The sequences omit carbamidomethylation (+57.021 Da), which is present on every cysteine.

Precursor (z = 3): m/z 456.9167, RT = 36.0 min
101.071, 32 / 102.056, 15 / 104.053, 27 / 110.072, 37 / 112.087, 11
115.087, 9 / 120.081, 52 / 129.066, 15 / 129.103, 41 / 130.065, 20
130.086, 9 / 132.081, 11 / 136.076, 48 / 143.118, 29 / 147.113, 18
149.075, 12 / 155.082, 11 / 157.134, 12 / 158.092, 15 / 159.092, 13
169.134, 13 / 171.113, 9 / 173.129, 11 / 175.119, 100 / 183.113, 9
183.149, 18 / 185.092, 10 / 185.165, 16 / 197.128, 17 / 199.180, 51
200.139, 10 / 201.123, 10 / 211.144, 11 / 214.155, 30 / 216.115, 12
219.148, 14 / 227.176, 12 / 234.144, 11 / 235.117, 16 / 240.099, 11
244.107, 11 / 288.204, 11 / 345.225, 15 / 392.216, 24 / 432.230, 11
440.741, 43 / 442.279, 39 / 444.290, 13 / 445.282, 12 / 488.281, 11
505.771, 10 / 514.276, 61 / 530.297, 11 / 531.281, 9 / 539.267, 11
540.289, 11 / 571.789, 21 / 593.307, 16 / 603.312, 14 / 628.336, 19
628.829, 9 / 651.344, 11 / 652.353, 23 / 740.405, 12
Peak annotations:
- 175.119: y1
- 392.216: y6(2+)
- 440.741: y7(2+)
- 514.276: y8(2+)
- 571.789: y9(2+)
- 628.336: y10(2+)
- 227.176: b2
- 158.092: y1-17
- 432.230: y7-17(2+)
- 199.180: a2
- 110.072: imm(H)
- 112.087: imm(R-17)
- 120.081: imm(F)
Peptide call: ILDFPHSDLRR 0.99
PTMs: none
Elemental formula: C61H97N19O17
Calculated mass: 1367.7310 Da
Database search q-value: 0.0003
Observed mass: 1367.728 Da
Residues whose order the peaks leave open: H6-R10

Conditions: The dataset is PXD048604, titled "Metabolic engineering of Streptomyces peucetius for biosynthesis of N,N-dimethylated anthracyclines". Sample: Streptomyces peucetius subsp. caesius. The digesting enzyme was trypsin. The instrument was Q Exactive HF, and the fragmentation method was HCD.